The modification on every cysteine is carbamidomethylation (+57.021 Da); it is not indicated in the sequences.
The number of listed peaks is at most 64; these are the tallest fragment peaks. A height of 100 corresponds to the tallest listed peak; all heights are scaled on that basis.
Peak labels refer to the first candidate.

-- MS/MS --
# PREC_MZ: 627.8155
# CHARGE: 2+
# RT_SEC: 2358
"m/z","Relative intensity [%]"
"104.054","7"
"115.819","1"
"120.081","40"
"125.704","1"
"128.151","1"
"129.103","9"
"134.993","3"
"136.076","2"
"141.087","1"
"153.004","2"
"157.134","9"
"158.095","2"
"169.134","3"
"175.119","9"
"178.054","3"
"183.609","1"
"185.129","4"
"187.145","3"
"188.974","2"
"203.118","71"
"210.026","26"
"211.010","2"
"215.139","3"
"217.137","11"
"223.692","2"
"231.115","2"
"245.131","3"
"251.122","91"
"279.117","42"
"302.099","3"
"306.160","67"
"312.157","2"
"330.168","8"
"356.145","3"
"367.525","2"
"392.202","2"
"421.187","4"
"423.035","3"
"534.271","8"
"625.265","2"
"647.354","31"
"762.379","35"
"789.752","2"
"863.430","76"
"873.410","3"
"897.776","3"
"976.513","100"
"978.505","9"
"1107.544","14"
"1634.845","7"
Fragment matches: 175.119: y1 +R | 306.160: y2 +M | 421.187: y3 +D | 534.271: y4 +I | 647.354: y5 +L | 762.379: y6 +D | 863.430: y7 +T | 976.513: y8 +L | 279.117: b2 +FM | 392.202: b3 +L | 251.122: a2 | 187.145: internal-LT-CO | 215.139: internal-LT | 217.137: internal-ML-CO | 245.131: internal-ML | 312.157: internal-LTD-H2O | 330.168: internal-LTD | 104.054: imm. M | 120.081: imm. F
Possible peptides:
#1 FMLTDLIDMR (prob. 99%)
Mods: none | Calculated monoisotopic mass: 1253.6148 Da | Mass error: +1.3 ppm | Bonds covered: 8 of 9 | From protein: MIF4G domain containing protein (ACA1_216390, L8GQI1) | Location: 253-262

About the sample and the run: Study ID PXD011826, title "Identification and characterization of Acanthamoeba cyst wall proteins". Source species: Acanthamoeba castellanii str. Neff. Conditions of this sample: strain: Neff; material: purified mature cyst walls. Cleavage enzyme: trypsin.